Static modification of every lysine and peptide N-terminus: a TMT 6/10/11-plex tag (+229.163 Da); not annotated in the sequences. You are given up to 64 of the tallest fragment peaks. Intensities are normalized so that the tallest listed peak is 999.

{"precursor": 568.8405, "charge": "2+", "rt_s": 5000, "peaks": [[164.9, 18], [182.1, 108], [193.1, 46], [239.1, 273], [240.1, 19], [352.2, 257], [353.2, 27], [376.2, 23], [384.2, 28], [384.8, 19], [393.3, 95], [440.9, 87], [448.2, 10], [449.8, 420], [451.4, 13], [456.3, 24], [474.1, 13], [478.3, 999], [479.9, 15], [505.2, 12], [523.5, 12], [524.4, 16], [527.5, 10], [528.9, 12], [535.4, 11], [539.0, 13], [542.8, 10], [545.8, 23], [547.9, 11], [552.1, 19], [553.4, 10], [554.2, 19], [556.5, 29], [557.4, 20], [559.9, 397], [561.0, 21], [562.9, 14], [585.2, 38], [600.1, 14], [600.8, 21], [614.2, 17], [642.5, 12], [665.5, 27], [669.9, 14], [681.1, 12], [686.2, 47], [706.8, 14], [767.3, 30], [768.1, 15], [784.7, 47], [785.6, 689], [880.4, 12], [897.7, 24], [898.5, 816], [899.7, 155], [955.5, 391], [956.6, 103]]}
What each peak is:
182.1 y1
239.1 y2
352.2 y3
456.3 b2
785.6 b5
898.5 b6
955.5 b7
559.9 precursor-H2O²⁺
353.2 y3 isotope
899.7 b6 isotope
956.6 b7 isotope
Match: LLETVLGY
Match confidence: secure, 99%
Mods: only the fixed ones; Elemental formula: C51[13C]4H90N9[15N]O15; Calculated monoisotopic mass: 1135.6692 Da; Precursor mass error: -2.4 ppm; Share of listed intensity explained: 57%; Cleavages seen: 4 of 7; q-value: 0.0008; Organism: Homo sapiens; Observed mass: 1135.666 Da; Specificity: one end was not made by the enzyme

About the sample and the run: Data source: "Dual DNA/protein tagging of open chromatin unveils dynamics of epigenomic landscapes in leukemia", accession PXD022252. Organism of origin: Homo sapiens. The sample: material: nuclear lysate; extract: streptavidin enrichment of biotin-tagged chromatin proteins. Proteins were proteolysed with trypsin. The measurements used LTQ Orbitrap as the mass spectrometer and CID for fragmentation. Expect fragment mass errors of up to 0.5 m/z.